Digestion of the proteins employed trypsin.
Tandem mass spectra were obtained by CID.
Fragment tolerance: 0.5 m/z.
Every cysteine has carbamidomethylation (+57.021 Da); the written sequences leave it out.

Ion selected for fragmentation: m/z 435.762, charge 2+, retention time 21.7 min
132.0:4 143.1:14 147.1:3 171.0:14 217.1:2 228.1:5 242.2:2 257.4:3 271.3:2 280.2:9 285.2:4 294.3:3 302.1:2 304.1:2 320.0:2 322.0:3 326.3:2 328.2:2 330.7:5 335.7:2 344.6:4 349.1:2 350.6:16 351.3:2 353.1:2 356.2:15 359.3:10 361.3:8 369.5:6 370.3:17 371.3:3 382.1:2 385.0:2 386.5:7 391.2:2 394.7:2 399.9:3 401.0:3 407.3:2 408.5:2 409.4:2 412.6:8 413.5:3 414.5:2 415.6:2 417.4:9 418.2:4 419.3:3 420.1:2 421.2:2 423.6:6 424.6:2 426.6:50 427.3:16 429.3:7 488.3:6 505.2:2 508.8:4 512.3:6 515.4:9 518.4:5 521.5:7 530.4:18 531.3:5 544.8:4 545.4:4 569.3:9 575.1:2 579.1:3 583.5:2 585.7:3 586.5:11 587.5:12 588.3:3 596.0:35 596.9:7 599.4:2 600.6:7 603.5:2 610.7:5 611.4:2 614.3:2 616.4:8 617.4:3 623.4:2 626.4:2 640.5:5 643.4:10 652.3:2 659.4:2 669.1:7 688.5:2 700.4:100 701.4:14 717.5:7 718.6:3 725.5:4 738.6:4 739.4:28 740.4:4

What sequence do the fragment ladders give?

The precursor sits at m/z 435.762 with charge 2+, so the neutral mass is 869.509 Da.

y-ion series, C-terminus onward, starting at 19.018 (water plus a proton):
y1 132.0: +113.0 = L/I
y(n) 359.3: +227.3 = possibly A + R, or K/Q + V, or L/I + N
y(n) 515.4: +156.1 = R
y(n) 586.5: +71.1 = A
y(n) 643.4: +56.9 = G
y(n) 700.4: +57.0 = G
Mass difference, last y ion to MH+: 170.1 = possibly A + V, or G + L/I

The b series goes from the N-terminus, and its starting value is a proton (1.007):
b2 171.0: +170.0 = possibly A + V, or G + L/I
b3 228.1: +57.1 = G
b4 285.2: +57.1 = G
b5 356.2: +71.0 = A
b6 512.3: +156.1 = R
b7 583.5: +71.2 = A
b8 640.5: +57.0 = G
b9 739.4: +98.9 = V
Interval from the last b ion to the full peptide (MH+ less H2O): 113.1 = L/I

Together the steps give {170.0}GGARAGVL, with each open stretch written as its mass. L is written for L/I.

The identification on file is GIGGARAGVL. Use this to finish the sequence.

The gap of 170.0 is GI, calculated 170.106.
Calculated mass 869.508 Da; observed 869.509 Da.

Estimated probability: 0.99
Matched peaks: 132.0 -> y1; 143.1 -> a2; 171.0 -> b2; 228.1 -> b3; 285.2 -> b4; 356.2 -> b5; 359.3 -> y4; 370.3 -> b9^2; 426.6 -> precursor-H2O^2; 512.3 -> b6; 515.4 -> y5; 569.3 -> y6-NH3; 583.5 -> b7; 586.5 -> y6; 623.4 -> b8-NH3; 640.5 -> b8; 643.4 -> y7; 700.4 -> y8; 701.4 -> y8 isotope; 739.4 -> b9; 740.4 -> b9 isotope